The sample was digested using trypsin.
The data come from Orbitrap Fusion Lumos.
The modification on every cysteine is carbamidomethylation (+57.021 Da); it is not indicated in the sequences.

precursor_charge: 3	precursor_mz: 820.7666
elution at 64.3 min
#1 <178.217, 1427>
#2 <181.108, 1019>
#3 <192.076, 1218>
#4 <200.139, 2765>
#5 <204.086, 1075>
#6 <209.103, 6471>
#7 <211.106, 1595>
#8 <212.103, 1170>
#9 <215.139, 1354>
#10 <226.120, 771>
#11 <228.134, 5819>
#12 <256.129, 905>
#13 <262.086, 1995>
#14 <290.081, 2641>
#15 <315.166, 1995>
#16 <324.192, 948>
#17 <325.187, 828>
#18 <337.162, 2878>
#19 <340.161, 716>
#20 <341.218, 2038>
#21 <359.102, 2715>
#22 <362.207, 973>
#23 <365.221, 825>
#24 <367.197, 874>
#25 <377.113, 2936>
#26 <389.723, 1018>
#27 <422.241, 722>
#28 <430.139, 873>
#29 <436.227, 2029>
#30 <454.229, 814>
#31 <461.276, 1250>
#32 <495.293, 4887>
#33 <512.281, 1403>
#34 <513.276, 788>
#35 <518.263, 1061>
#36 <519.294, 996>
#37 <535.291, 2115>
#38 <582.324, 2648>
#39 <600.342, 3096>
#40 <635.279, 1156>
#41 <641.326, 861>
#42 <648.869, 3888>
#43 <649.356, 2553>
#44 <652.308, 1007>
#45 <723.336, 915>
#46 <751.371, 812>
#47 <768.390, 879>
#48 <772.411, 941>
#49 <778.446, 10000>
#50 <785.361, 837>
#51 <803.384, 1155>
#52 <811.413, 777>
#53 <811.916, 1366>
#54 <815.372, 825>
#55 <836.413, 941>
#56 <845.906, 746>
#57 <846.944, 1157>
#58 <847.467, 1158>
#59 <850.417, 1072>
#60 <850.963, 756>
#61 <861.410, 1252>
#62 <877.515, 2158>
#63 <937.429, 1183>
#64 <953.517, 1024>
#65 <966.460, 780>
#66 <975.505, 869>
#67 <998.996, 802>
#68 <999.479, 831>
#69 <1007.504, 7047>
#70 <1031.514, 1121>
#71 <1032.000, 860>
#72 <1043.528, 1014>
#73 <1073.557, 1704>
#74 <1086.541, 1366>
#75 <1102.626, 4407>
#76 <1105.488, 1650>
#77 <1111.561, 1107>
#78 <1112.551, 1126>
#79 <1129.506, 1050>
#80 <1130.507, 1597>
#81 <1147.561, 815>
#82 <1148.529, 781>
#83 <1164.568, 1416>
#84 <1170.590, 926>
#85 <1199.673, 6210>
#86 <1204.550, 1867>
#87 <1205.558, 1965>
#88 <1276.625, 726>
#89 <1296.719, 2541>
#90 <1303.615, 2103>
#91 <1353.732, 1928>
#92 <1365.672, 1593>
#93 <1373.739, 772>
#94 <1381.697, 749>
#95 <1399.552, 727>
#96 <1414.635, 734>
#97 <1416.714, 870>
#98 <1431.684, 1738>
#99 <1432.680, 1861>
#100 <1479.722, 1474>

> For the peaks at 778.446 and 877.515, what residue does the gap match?
The spacing comes out at 99.069. That corresponds to valine (V), residue mass 99.068.

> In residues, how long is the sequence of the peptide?
It contains 25 residues.

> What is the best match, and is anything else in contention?
NLSPTPASPNQGPPPQVPVSPGPPK (0.99)

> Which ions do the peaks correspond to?
200.139 = a2 | 211.106 = b2-NH3 | 228.134 = b2 | 256.129 = int. PAS | 315.166 = b3 | 324.192 = y3-NH3 | 325.187 = int. PQV | 340.161 = int. PNQ | 341.218 = y3 | 367.197 = int. PTPA | 389.723 = y8++ | 422.241 = int. PPQV | 454.229 = int. PTPAS | 495.293 = y5 | 519.294 = int. PPPQV | 535.291 = int. PVSPGP | 582.324 = y6 | 600.342 = y12++ | 648.869 = y13++ | 768.390 = b8 | 778.446 = y8 | 877.515 = y9 | 1102.626 = y11 | 1164.568 = b12 | 1199.673 = y12 | 1296.719 = y13
Looks chimeric with: AHQVVEDGYEFFAK/2 at m/z 820.39, with 209.103 = b2 | 337.162 = b3 | 365.221 = y3 | 436.227 = b4 | 641.326 = y5 | 861.410 = y7 | 1105.488 = y9 | 1204.550 = y10 | 1303.615 = y11 | 1431.684 = y12